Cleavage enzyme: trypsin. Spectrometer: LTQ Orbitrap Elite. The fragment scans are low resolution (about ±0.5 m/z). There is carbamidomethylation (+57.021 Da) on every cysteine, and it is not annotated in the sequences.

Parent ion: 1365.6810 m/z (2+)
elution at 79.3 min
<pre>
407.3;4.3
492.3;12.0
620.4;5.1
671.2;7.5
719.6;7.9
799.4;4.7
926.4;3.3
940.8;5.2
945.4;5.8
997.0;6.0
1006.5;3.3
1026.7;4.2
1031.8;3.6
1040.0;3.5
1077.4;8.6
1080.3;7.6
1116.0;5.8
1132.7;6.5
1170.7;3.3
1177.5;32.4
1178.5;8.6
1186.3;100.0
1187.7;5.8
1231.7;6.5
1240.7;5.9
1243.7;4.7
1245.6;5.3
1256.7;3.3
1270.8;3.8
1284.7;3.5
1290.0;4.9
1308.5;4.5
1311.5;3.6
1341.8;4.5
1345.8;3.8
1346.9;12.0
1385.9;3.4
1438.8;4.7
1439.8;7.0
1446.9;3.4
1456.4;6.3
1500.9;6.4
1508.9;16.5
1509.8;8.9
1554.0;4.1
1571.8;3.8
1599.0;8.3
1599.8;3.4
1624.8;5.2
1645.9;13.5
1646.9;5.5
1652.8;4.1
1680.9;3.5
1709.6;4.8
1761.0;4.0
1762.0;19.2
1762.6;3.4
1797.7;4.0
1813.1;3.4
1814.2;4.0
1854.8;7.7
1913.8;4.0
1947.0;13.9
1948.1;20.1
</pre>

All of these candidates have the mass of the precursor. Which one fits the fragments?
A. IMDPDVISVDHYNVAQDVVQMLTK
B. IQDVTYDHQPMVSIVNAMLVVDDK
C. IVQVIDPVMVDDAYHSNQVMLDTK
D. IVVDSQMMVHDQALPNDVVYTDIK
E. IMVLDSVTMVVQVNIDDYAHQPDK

The answer is A. b and y ions that find a matching peak: 18 for A, 3 for B, 1 for C, 2 for D and 3 for E.

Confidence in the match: very high
Peaks accounted for:
* 492.3 = y4
* 620.4 = y5
* 719.6 = y6
* 1080.3 = y19++
* 1132.7 = y10
* 1177.5 = y21-H2O++
* 1186.3 = y21++
* 1231.7 = y11
* 1243.7 = y22++
* 1345.8 = y12
* 1508.9 = y13
* 1509.8 = y13 13C
* 1599.0 = b14
* 1645.9 = y14
* 1646.9 = y14 13C
* 1652.8 = b15-NH3
* 1761.0 = y15
* 1947.0 = y17
* 1948.1 = y17 13C